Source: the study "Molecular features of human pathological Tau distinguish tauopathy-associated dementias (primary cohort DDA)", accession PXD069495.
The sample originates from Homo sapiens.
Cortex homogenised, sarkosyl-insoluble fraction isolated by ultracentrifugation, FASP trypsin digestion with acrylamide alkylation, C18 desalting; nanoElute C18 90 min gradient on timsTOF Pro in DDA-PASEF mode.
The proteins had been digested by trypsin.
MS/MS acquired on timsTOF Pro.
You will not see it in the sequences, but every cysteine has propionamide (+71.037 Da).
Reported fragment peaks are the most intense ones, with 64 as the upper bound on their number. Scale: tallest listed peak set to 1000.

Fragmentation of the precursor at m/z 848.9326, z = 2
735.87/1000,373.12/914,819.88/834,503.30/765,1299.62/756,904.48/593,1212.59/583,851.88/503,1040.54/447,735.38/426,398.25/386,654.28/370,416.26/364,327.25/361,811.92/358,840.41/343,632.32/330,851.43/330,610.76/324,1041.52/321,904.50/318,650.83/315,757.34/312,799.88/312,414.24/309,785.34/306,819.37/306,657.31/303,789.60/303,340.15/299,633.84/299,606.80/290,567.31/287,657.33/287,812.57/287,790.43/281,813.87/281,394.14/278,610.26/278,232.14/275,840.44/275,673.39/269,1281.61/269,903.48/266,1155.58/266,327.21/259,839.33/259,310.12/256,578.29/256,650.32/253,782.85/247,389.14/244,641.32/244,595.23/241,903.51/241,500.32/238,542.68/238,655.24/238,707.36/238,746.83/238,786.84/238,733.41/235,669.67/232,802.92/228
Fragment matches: 416.26 is y3 +QIR, 503.30 is y4 +S, 903.48 is y8, 1040.54 is y9 +H, 1155.58 is y10 +D, 578.29 is y10^2, 1212.59 is y11 +G, 606.80 is y11^2, 1299.62 is y12 +S, 650.32 is y12^2, 735.38 is y14^2 +GL, 657.33 is b8, 1281.61 is b14, 641.32 is b14^2, 398.25 is y3-H2O, 811.92 is y16-NH3^2, 840.41 is precursor-NH3^2
Possible peptides:
  GAVGLSGDHSALESQIR | secure
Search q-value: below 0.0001; Protein: Nesprin-1 (SYNE1, Q8NF91); Position in protein: 8320-8336; Observed mass: 1695.851 Da; Order taken from the database: G1-V3, G4-L5, S10-E13, Q15-R17